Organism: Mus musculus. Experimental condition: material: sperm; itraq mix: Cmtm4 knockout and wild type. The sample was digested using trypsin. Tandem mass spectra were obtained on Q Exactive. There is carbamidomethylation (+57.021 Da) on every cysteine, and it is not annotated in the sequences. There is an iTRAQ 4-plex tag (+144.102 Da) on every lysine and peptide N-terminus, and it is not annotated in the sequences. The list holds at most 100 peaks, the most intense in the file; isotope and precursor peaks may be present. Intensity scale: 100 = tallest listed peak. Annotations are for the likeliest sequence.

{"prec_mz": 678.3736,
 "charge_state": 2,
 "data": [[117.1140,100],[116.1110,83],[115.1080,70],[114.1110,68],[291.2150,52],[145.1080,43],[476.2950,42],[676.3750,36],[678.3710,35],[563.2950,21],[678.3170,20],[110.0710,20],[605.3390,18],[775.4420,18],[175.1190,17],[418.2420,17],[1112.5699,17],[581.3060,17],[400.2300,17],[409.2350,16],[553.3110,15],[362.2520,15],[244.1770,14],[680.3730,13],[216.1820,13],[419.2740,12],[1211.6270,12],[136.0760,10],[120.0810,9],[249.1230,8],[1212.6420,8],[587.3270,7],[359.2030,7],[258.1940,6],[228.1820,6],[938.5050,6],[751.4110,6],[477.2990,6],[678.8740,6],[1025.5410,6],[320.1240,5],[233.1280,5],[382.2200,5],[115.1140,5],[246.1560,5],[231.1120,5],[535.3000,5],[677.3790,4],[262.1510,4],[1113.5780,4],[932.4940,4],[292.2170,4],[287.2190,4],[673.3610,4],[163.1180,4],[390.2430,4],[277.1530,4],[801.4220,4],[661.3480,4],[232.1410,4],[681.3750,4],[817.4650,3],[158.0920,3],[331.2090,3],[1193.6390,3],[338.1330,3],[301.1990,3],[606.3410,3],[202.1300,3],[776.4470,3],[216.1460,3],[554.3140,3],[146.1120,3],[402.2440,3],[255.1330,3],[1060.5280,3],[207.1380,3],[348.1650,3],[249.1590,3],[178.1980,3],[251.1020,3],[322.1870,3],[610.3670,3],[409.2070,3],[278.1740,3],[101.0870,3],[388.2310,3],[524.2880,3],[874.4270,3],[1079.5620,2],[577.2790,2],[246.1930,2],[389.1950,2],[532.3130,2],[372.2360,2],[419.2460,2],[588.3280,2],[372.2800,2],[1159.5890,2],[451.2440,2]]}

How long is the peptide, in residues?
It has 11 residues.

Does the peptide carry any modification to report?
No, none.

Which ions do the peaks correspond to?
117.1140 reporter, 116.1110 reporter, 115.1080 reporter, 114.1110 reporter, 291.2150 y1, 145.1080 cleaved tag, 476.2950 y4, 676.3750 y6, 678.3710 precursor++, 563.2950 b4-H2O, 605.3390 y5, 775.4420 y7, 418.2420 b3, 1112.5699 y10, 581.3060 b4, 400.2300 b3-H2O, 553.3110 a4, 362.2520 y2, 244.1770 b1, 680.3730 b5, 216.1820 a1, 419.2740 y3, 136.0760 Y immonium, 587.3270 y5-H2O, 938.5050 y8, 751.4110 b6, 477.2990 y4 M+1, 678.8740 precursor++ M+1, 1025.5410 y9, 320.1240 internal SSY-H2O, 115.1140 reporter, 677.3790 y6 M+1, 1113.5780 y10 M+1, 292.2170 y1 M+1, 390.2430 a3, 681.3750 b5 M+1, 331.2090 b2, 338.1330 internal SSY, 606.3410 y5 M+1, 776.4470 y7 M+1, 554.3140 a4 M+1, 146.1120 cleaved tag M+1, 402.2440 y3-NH3, 251.1020 internal SY, 419.2460 b3 M+1, 588.3280 y5-H2O M+1

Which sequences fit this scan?
VSSYVAEGGAK (99%)